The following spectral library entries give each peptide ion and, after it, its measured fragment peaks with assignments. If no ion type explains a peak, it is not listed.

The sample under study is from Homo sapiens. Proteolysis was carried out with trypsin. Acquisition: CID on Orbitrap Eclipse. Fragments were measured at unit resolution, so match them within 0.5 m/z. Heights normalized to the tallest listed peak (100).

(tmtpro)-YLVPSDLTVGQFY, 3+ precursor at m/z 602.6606
182.1 7 y1
329.2 23 y2
490.3 10 b6^2+
514.3 46 y4
515.3 13 y4 iso1
581.4 27 b2
582.4 7 b2 iso1
588.5 16 b8-H2O^2+
613.4 37 y5
614.3 9 y5 iso1
638.1 70 b9-H2O^2+
647.1 16 b9^2+
675.6 16 b10^2+
680.4 100 b3
681.4 30 b3 iso1
714.4 12 y6
715.4 7 y6 iso1
730.6 17 b11-H2O^2+
739.6 9 b11^2+
804.2 25 b12-H2O^2+
813.2 93 b12^2+
827.5 6 y7
1126.6 11 y10
1127.6 8 y10 iso1
Reliability: very high

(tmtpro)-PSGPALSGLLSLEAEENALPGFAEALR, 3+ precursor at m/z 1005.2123
488.3 3 y4
559.4 6 y5
763.6 4 y7
764.6 2 y7 iso1
827.5 5 b6
860.5 90 y8
861.5 32 y8 iso1
971.7 2 b8
973.6 14 y9
974.6 7 y9 iso1
985.6 3 b17^2+
1021.3 100 b18^2+
1044.6 2 y10
1077.8 54 b19^2+
1084.7 4 b9
1158.6 2 y11
1197.8 9 b10
1198.8 3 b10 iso1
1228.3 4 b22^2+
1284.7 3 b11
1397.9 3 b12
1399.0 3 b12 iso1
1527.0 3 b13
1528.0 2 b13 iso1
Reliability: very high

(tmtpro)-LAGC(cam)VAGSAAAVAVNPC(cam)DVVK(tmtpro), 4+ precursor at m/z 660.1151
451.4 86 y1
452.3 14 y1 iso1
511.4 13 y6^2+
546.4 8 b3
550.4 41 y2
551.5 7 y2 iso1
568.2 18 y7^2+
581.9 36 b10^2+
617.6 69 b11^2+
666.8 19 b12^2+
702.6 100 b13^2+
738.7 10 y11^2+
752.1 79 b14^2+
764.5 6 y4
774.2 11 y12^2+
Reliability: very high

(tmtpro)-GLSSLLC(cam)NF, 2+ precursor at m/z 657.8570
280.2 15 y2
423.1 8 y3-NH3
440.2 41 y3
475.3 18 b2
553.2 23 y4
562.4 12 b3
648.7 33 parent-H2O^2+
736.3 6 y6-NH3
753.3 7 y6
762.5 45 b5
763.7 6 b5 iso1
823.4 6 y7-NH3
875.6 100 b6
876.6 17 b6 iso1
1035.6 48 b7
1036.7 10 b7 iso1
Reliability: very high

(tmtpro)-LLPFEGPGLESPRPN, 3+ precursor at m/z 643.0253
483.5 80 y9^2+ or y4
512.5 39 y10^2+
531.4 28 b2
558.4 48 b8^2+
570.3 64 y5
571.4 18 y5 iso1
577.0 30 y11^2+
614.8 100 b9^2+
679.5 55 b10^2+
699.3 58 y6
700.4 19 y6 iso1
723.0 46 b11^2+
775.6 20 b4
849.6 43 b13^2+
904.5 42 b5
961.6 30 b6
Reliability: very high